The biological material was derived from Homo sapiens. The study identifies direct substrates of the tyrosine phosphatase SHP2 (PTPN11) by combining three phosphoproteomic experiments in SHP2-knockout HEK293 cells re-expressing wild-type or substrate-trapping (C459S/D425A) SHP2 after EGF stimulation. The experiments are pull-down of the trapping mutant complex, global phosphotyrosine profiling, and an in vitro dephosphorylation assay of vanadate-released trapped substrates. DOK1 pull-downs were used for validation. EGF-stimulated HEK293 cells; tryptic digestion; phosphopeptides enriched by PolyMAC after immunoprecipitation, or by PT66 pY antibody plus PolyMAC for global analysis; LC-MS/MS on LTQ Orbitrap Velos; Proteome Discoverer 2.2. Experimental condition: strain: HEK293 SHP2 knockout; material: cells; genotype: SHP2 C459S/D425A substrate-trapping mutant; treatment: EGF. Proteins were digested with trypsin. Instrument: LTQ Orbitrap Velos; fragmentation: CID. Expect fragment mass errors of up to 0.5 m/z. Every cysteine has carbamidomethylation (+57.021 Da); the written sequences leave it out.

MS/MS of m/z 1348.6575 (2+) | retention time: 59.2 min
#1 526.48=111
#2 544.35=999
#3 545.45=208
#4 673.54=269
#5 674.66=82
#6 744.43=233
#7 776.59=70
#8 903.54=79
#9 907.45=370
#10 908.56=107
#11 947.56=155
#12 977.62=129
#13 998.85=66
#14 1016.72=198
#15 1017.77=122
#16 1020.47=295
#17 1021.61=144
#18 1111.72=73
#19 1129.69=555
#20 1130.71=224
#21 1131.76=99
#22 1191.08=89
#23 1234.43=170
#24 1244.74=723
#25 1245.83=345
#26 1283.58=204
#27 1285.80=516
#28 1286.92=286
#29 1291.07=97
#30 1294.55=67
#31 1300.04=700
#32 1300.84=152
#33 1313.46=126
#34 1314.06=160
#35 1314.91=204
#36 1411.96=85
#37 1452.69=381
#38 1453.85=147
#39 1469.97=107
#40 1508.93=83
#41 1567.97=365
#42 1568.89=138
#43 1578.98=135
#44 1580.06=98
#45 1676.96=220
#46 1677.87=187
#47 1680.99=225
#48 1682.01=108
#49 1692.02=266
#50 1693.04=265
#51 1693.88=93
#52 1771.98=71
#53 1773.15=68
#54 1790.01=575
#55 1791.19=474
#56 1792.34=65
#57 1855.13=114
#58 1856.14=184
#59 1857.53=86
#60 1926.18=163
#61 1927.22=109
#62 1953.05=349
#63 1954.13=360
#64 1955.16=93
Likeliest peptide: LPSPPGPQELLDS[Phospho]PPALYAEPLDSL - probable
Modifications: phosphorylation on S13
Chemical formula: C120H187N26O42P
Intensity explained: 81%
From protein: Docking protein 1 (DOK1, Q99704)
Species: Homo sapiens
Cleavage: one end was not made by the enzyme
Residues whose order the peaks leave open: L1-E9, P15-A16, P21-L25
Fragment matches:
y5 544.35
y6 673.54
y7 744.43
y8 907.45
y9 1020.47
y12 1285.80
y13 1452.69
y14 1567.97
y15 1680.99
b9 903.54
b10 1016.72
b11 1129.69
b12 1244.74
b13 1411.96
b14 1508.93
b16 1676.96
b17 1790.01
y5-18 526.48
y14-98 1469.97
b10-18 998.85
b11-18 1111.72
b16-98 1578.98
b17-98 1692.02
b17-18 1771.98
b18-98 1855.13
b19-98 1926.18
b18 or y18-98 1953.05
prec-98(2+) 1300.04
y5 iso1 545.45
y6 iso1 674.66
y8 iso1 908.56
b10 iso1 1017.77
y9 iso1 1021.61
b11 iso1 1130.71
b12 iso1 1245.83
y12 iso1 1286.92
y13 iso1 1453.85
y14 iso1 1568.89
b16-98 iso1 1580.06
b16 iso1 1677.87
y15 iso1 1682.01
b17-98 iso1 1693.04
b17-18 iso1 1773.15
b17 iso1 1791.19
b19-98 iso1 1927.22